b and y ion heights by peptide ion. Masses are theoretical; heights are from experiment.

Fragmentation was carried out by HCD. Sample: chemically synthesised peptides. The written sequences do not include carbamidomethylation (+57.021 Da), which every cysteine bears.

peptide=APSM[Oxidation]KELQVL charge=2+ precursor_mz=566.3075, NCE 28
132.102	21	y1+
169.097	21	b2+
231.170	65	y2+
256.129	4	b3+
330.655	3	b6++
359.229	6	y3+
387.197	5	b7++
403.165	8	b4+
451.226	72	b8++
482.263	6	y8++
500.760	100	b9++
530.789	86	y9++
660.302	13	b6+
729.451	7	y6+
773.386	30	b7+
876.486	4	y7+
901.445	100	b8+
963.518	37	y8+
1000.513	18	b9+
1060.571	3	y9+

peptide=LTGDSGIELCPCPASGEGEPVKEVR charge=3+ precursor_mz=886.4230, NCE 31
175.119	14	y1+
215.139	33	b2+
272.160	2	b3+
274.187	32	y2+
364.227	11	y6++
387.187	27	b4+
403.230	13	y3+
457.259	5	y8++
474.219	6	b5+
521.780	2	y9++
531.241	21	b6+
531.325	11	y4+
550.291	7	y10++
593.807	12	y11++
629.325	3	y12++
630.393	2	y5+
644.325	14	b7+
677.852	69	y13++
727.446	46	y6+
757.867	16	y14++
773.368	18	b8+
806.393	100	y15++
856.489	4	y7+
886.409	81	y16++
913.510	21	y8+
942.951	20	y17++
1007.472	30	y18++
1042.553	6	y9+
1046.482	10	b10+
1064.014	7	y19++
1092.525	9	y20++
1099.574	23	y10+
1136.041	8	y21++
1186.606	25	y11+
1193.554	3	y22++
1222.065	13	y23++
1257.643	8	y12+
1272.589	4	y24++
1303.566	3	b12+
1354.696	56	y13+
1514.727	5	y14+
1611.780	26	y15+
1771.810	3	y16+

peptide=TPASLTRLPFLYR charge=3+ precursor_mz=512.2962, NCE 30
175.119	6	y1+
199.108	11	b2+
270.145	4	b3+
338.182	1	y2+
348.197	3	y5++
357.177	1	b4+
420.751	1	b8++
482.790	1	y7++
533.314	10	y8++
589.856	11	y9++
598.335	2	y4+
633.372	67	y10++
668.890	100	y11++
695.388	7	y5+
717.417	32	y12++
808.472	2	y6+

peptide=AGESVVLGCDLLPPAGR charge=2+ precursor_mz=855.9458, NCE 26
129.066	1	b2+
175.119	1	y1+
232.140	4	y2+
258.108	2	b3+
345.140	2	b4+
400.230	4	y4+
444.209	5	b5+
497.283	100	y5+
543.277	7	b6+
610.367	7	y6+
634.345	1	y12++
656.361	7	b7+
713.383	2	b8+
723.451	3	y7+
838.478	4	y8+
873.413	1	b9+
988.440	2	b10+
998.509	8	y9+
1055.530	40	y10+
1101.525	8	b11+
1168.614	27	y11+
1214.609	18	b12+
1267.683	18	y12+
1311.661	1	b13+
1366.751	1	y13+
1453.783	1	y14+
1479.751	1	b15+

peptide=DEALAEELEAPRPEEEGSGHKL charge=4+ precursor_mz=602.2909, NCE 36
132.102	5	y1+
245.077	100	b2+
260.197	18	y2+
271.158	1	y5++
299.669	2	y6++
316.114	57	b3+
364.190	1	y7++
397.256	4	y3+
429.198	7	b4+
445.893	1	y12+++
469.572	1	y13+++
500.235	3	b5+
541.309	2	y5+
541.759	1	y10++
550.281	1	y15+++
598.331	4	y6+
619.810	1	y11++
629.278	2	b6+
668.336	23	y12++
703.855	26	y13++
727.373	2	y7+
758.320	1	b7+
768.376	27	y14++
824.918	16	y15++
856.416	1	y8+
889.439	12	y16++
953.961	6	y17++
989.479	8	y18++
1082.511	2	y10+

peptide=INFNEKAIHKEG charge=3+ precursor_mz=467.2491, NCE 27
205.082	1	y2+
228.134	10	b2+
235.622	1	y4++
292.164	1	y5++
327.682	1	y6++
333.177	8	y3+
375.203	1	b3+
391.730	1	y7++
456.251	2	y8++
470.236	9	y4+
513.272	10	y9++
583.320	3	y5+
586.807	47	y10++
618.288	1	b5+
643.828	100	y11++
654.357	6	y6+
782.452	3	y7+
817.420	3	b7+
911.495	2	y8+
1025.537	3	y9+